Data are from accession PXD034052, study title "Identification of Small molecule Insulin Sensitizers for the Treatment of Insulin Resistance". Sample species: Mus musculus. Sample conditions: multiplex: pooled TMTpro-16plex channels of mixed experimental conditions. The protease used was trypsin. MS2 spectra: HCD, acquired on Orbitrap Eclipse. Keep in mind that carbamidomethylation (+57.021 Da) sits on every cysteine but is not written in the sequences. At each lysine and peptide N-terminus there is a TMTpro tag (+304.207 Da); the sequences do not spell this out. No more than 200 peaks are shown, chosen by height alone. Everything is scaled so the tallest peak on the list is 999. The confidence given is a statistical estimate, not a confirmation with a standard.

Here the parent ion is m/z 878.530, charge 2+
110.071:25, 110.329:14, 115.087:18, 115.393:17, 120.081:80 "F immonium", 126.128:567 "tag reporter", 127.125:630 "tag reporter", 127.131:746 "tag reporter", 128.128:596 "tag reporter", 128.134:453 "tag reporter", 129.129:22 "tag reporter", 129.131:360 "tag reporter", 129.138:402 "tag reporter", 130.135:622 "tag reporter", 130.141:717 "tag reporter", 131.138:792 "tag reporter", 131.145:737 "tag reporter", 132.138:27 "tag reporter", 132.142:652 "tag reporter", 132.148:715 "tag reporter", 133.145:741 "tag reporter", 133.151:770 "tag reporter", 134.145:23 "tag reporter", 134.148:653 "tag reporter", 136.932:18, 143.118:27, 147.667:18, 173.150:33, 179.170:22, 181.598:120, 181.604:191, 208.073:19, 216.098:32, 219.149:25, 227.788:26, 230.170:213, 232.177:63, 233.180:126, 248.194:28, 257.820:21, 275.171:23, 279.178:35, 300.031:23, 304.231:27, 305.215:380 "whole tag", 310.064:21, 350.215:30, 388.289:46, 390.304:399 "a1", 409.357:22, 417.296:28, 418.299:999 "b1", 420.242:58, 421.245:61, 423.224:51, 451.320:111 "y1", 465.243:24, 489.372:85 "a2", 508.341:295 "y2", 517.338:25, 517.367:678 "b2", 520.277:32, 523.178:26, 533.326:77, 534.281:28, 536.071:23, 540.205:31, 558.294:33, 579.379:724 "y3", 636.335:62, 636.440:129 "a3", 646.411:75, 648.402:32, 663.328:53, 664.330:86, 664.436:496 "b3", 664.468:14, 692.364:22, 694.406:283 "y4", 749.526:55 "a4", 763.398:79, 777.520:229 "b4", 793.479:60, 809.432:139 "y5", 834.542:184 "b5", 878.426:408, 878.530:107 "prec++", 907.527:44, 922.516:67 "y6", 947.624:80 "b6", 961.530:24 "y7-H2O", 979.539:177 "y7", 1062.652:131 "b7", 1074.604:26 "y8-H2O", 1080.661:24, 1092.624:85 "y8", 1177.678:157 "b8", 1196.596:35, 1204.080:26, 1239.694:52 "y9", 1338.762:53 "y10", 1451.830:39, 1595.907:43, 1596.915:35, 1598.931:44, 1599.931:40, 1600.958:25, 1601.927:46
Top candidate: LVFLGLDN[Deamidated]AGK
Conf.: confident, 99%
PTMs: deamidation on N8
Molecular formula: C69[13C]14H136N14[15N]4O22
Theoretical neutral mass: 1755.0428 Da
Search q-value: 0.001
Order taken from the database: none